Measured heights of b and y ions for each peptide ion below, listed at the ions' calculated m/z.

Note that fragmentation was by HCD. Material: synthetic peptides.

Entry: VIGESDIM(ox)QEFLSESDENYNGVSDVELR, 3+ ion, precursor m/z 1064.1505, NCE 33
175.12  543 [y1]
213.16  279 [b2]
270.18  139 [b3]
288.20  489 [y2]
417.25  426 [y3]
486.26  446 [b5]
516.31  485 [y4]
601.28  203 [b6]
631.34  243 [y5]
714.37  102 [b7]
718.37  999 [y6]
817.44  270 [y7]
874.46  475 [y8]
988.51  727 [y9]
1151.57  327 [y10]
1265.61  221 [y11]
1394.65  199 [y12]
1596.71  138 [y14]

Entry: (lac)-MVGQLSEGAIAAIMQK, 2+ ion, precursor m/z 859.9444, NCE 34
147.11  109 [y1]
204.07  307 [b1]
275.17  165 [y2]
303.14  999 [b2]
360.16  404 [b3]
406.21  603 [y3]
488.22  399 [b4]
519.30  338 [y4]
590.33  327 [y5]
601.30  440 [b5]
661.37  379 [y6]
688.33  69 [b6]
774.45  194 [y7]
845.49  76 [y8]
874.40  99 [b8]
902.51  400 [y9]
945.43  66 [b9]
1031.56  220 [y10]
1058.52  12 [b10]
1118.59  650 [y11]
1231.67  271 [y12]
1359.73  19 [y13]
1416.75  85 [y14]

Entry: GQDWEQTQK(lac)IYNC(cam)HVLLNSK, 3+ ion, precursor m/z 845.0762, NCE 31
147.11  590 [y1]
186.09  930 [b2]
234.14  277 [y2]
301.11  999 [b3]
348.19  729 [y3]
461.27  480 [y4]
485.76  342 [y8++]
574.36  923 [y5]
616.24  142 [b5]
673.42  146 [y6]
725.34  270 [b11++]
744.29  138 [b6]
930.90  249 [b14++]
980.44  181 [b15++]
1084.56  37 [y9]
1173.52  33 [b9]
1194.06  116 [b19++]
1247.62  20 [y10]

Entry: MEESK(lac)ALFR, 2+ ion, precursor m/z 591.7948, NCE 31
175.12  999 [y1]
261.09  732 [b2]
322.19  197 [y2]
353.72  35 [y5++]
390.13  166 [b3]
435.27  161 [y3]
506.31  448 [y4]
706.42  214 [y5]
793.46  394 [y6]
922.50  731 [y7]
1051.54  261 [y8]

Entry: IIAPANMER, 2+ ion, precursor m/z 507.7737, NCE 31
175.12  350 [y1]
227.18  703 [b2]
298.21  97 [b3]
304.16  13 [y2]
359.17  696 [y6++]
394.69  134 [y7++]
435.20  22 [y3]
451.23  18 [y8++]
466.30  3 [b5]
549.24  116 [y4]
620.28  182 [y5]
711.39  6 [b7]
717.33  830 [y6]
788.37  999 [y7]
901.46  118 [y8]